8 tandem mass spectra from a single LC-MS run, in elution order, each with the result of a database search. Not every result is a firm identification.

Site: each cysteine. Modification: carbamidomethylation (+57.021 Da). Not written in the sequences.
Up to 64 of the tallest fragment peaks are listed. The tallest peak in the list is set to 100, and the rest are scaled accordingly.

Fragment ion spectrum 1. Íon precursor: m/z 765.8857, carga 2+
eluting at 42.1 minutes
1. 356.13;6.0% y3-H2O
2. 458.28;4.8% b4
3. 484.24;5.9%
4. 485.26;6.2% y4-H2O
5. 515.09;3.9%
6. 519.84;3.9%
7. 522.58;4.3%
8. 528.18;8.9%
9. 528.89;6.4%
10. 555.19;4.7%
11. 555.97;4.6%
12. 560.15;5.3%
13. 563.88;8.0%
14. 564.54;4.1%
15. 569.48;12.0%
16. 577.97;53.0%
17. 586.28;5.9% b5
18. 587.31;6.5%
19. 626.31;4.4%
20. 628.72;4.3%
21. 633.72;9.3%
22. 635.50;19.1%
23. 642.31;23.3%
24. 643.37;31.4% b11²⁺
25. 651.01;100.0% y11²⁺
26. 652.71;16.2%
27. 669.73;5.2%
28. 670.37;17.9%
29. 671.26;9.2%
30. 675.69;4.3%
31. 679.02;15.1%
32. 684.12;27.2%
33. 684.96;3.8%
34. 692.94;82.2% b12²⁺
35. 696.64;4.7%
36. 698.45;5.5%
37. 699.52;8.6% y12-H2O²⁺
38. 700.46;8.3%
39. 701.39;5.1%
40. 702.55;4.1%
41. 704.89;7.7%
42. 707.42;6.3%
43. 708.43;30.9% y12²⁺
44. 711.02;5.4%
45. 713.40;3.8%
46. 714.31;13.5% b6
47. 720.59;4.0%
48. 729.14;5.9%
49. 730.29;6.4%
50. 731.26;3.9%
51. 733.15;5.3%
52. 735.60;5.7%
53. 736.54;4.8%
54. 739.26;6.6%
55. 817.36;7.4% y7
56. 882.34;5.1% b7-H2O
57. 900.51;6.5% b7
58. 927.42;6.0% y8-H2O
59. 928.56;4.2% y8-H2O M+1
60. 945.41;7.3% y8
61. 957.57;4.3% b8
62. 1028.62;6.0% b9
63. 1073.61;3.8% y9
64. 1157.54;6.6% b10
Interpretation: DDARKKWGAEQVQ
Probability: 0.99
Cleavages seen: 11 of 12
Taxon: Schizosaccharomyces pombe

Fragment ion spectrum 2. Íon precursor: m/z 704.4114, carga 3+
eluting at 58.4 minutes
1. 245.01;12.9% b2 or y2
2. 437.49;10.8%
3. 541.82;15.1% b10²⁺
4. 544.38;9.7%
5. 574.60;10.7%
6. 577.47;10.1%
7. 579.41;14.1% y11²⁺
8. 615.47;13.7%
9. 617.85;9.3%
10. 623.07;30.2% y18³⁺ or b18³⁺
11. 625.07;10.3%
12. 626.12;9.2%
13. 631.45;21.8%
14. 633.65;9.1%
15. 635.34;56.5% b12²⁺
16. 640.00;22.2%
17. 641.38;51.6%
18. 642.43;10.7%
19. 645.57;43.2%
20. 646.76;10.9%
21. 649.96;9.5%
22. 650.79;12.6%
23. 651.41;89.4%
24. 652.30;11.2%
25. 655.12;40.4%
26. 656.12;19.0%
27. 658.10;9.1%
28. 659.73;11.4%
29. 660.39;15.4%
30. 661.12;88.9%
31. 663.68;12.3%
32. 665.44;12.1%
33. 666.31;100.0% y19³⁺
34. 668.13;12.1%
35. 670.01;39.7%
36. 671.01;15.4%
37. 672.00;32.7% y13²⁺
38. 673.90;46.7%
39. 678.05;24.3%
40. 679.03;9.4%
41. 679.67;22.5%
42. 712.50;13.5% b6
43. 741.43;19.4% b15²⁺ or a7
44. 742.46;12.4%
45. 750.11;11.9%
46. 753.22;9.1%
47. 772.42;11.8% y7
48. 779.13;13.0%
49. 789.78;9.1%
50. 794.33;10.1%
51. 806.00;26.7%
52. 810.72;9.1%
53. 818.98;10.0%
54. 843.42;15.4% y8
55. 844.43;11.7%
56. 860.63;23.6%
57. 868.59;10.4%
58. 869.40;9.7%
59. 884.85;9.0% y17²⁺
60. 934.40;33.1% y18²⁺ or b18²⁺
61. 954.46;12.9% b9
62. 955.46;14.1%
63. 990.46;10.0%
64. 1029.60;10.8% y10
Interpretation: DEVVIRGGKKSVAAAKQELL
Probability: 0.99
Cleavages seen: 8 of 19
Taxon: Schizosaccharomyces pombe

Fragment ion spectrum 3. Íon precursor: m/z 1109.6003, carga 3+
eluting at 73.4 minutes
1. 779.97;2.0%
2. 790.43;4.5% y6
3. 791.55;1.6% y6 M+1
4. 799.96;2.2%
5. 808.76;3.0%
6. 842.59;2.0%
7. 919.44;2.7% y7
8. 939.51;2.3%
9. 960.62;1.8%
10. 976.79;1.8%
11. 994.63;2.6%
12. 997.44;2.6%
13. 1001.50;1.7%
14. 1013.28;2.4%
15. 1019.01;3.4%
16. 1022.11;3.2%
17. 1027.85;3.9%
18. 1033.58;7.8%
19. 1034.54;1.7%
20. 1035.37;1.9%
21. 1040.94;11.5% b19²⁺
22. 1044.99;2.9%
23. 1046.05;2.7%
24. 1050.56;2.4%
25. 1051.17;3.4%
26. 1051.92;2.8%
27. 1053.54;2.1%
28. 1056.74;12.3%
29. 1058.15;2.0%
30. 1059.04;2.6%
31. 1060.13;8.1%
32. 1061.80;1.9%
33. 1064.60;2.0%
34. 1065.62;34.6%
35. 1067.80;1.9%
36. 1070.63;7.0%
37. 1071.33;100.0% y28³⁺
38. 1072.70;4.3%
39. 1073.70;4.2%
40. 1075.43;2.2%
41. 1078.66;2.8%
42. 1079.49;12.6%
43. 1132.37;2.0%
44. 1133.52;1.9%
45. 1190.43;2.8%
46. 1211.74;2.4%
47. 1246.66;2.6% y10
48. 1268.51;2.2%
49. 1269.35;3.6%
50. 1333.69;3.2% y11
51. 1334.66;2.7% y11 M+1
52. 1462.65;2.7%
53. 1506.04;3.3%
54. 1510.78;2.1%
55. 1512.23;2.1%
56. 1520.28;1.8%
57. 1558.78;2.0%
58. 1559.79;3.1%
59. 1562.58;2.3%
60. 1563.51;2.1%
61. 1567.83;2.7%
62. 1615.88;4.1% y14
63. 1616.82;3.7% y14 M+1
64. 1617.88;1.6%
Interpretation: DIPAVNRRTSIICTIGPKSNNVETLCKLR at M+1
Probability: 0.85
Next best: DIPAVN[Deamidated]RRTSIICTIGPKSNNVETLCKLR [0.05]
Either deamidation, or the instrument picked a heavier isotope.
Cleavages seen: 6 of 28
Taxon: Schizosaccharomyces pombe

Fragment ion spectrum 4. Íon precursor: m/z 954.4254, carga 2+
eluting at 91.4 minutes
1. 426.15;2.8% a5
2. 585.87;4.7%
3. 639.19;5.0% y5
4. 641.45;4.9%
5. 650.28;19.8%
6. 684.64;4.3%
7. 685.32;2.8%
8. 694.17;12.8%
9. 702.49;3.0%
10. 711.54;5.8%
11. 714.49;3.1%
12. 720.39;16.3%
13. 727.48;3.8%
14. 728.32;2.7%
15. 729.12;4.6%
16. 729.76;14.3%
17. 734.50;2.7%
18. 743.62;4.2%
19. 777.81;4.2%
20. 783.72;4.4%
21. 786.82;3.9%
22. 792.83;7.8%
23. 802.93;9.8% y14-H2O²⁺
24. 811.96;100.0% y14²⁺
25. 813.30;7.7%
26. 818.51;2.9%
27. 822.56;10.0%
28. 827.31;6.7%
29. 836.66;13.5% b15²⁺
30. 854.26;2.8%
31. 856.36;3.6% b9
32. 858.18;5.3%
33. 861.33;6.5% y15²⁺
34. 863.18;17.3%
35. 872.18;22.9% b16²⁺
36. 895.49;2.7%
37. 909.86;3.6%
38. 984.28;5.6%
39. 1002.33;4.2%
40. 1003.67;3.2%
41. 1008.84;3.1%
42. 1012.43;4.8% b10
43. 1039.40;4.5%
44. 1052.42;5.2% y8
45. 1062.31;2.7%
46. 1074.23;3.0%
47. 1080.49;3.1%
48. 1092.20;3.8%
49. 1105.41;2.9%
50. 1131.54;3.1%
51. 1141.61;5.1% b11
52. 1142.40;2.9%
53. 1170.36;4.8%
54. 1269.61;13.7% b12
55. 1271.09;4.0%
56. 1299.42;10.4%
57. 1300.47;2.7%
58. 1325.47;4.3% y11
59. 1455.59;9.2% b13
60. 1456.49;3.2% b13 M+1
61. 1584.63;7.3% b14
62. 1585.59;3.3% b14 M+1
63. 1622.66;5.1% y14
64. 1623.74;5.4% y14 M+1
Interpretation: DAVPAEGSEREQWESAF
Probability: 0.99
Cleavages seen: 11 of 16
Taxon: Schizosaccharomyces pombe

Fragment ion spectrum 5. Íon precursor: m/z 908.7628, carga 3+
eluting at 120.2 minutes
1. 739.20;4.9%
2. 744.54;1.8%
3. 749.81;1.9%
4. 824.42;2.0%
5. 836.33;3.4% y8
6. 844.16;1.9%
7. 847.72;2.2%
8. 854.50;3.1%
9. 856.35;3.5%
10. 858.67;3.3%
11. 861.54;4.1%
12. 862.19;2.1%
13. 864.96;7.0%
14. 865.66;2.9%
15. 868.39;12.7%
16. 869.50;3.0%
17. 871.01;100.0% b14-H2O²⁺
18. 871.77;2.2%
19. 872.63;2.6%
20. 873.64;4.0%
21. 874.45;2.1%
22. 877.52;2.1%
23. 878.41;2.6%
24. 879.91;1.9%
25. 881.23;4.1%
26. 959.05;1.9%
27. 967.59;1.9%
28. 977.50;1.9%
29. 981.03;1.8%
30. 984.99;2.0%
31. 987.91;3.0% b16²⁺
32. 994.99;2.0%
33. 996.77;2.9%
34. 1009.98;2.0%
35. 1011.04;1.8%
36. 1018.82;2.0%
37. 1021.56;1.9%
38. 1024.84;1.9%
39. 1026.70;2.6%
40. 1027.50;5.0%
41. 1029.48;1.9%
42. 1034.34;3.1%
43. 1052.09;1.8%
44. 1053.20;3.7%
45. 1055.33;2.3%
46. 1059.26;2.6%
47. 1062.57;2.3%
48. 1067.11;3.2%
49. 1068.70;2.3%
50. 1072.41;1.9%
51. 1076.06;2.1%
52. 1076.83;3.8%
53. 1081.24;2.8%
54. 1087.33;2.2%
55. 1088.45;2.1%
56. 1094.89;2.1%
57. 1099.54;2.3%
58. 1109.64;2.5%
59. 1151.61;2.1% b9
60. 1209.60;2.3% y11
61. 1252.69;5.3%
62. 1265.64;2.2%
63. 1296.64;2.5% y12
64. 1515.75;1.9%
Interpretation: DSYWAQMRLLYSPFESEIKGTDS at M+1
Probability: 0.80

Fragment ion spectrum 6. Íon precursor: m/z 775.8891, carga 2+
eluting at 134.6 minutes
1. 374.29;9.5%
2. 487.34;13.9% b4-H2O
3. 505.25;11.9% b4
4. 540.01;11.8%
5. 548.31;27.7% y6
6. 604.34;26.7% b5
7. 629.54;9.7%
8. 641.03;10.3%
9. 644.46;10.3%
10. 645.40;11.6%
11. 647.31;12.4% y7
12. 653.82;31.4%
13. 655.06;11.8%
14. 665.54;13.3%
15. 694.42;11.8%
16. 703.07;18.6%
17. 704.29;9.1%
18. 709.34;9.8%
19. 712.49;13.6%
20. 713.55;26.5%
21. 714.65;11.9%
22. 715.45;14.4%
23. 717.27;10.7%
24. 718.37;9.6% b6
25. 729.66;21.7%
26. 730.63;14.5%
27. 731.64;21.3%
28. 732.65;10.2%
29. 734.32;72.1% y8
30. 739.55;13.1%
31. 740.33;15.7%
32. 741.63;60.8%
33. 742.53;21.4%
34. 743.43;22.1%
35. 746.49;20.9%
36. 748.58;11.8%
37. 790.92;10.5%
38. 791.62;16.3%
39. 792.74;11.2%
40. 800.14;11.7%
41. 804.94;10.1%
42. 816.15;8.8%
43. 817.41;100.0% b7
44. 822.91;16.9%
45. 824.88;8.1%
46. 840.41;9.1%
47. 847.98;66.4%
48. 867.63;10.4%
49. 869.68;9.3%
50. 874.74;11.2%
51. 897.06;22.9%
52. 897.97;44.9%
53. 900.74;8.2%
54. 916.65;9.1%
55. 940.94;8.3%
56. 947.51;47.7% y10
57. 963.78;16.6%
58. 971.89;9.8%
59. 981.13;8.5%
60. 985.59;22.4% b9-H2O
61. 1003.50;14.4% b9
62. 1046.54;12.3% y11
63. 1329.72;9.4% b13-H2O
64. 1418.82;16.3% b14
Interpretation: [Acetyl]-DFSLVNVSVTGSVAN
Probability: 0.80

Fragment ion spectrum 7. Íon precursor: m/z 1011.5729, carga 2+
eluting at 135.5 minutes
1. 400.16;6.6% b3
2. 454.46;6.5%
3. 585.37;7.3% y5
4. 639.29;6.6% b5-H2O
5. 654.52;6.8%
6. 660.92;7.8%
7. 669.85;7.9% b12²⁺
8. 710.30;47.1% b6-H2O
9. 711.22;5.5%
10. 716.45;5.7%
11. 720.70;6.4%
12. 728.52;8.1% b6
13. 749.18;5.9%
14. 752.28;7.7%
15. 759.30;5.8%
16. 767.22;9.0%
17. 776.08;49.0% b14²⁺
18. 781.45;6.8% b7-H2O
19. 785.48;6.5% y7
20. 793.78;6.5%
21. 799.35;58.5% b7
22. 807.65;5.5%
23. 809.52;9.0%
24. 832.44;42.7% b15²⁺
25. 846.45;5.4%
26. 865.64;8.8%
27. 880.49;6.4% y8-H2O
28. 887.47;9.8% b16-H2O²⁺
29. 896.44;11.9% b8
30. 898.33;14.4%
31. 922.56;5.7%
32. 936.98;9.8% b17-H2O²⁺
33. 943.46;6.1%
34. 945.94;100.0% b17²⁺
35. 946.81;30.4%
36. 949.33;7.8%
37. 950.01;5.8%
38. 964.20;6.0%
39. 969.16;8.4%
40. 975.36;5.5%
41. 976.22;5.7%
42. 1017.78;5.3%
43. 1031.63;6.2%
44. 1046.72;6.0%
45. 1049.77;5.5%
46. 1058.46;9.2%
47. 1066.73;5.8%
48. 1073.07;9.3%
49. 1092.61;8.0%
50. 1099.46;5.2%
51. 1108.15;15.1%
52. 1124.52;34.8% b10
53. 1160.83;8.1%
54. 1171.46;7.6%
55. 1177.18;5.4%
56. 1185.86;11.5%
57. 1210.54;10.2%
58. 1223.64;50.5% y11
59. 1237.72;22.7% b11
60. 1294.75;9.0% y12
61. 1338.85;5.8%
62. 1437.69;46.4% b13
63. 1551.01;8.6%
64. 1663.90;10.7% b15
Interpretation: [Acetyl]-DEIEKAAPEVLTVLLQVL
Probability: 0.85
Cleavages seen: 11 of 17
Taxon: Schizosaccharomyces pombe

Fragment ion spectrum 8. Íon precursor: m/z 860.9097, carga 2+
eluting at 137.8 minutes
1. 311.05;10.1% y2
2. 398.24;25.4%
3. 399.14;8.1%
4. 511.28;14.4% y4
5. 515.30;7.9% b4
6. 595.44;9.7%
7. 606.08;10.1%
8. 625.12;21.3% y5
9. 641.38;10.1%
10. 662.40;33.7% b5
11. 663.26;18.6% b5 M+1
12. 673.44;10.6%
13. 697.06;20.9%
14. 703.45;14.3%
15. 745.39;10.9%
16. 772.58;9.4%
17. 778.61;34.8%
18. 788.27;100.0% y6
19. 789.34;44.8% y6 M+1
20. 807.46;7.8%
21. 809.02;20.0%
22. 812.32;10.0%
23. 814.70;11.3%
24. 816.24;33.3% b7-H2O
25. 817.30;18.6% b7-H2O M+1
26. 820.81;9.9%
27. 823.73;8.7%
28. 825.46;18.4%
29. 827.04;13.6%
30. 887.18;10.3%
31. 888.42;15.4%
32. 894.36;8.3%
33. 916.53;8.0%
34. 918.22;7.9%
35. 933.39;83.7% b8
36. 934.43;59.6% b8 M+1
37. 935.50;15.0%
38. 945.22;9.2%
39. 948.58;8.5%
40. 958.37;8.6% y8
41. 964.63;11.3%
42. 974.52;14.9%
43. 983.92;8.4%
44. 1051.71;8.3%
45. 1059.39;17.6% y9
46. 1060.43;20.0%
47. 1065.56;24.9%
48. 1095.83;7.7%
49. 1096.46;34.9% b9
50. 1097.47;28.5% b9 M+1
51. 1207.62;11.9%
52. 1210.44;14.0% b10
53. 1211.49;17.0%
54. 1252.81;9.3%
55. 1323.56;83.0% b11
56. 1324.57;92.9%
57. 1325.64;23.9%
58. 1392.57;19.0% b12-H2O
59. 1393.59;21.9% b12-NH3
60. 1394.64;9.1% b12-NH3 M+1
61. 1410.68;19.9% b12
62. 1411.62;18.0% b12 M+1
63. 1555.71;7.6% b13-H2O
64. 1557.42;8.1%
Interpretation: [Acetyl]-DFPLFTAVYNISYE
Probability: 0.80

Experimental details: Biological source: Schizosaccharomyces pombe OY26. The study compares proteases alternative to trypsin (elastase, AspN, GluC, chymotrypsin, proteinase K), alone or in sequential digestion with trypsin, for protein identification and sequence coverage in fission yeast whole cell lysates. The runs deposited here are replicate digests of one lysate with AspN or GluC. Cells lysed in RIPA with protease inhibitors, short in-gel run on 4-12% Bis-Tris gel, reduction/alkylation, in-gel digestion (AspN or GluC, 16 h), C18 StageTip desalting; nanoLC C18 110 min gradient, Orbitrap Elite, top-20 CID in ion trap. Conditions of this sample: strain: oy26; material: whole cell lysate; extract: in-gel digest with AspN. Cleaved with Asp-N. These are CID spectra acquired on LTQ Orbitrap Elite. Fragment tolerance: 0.5 m/z.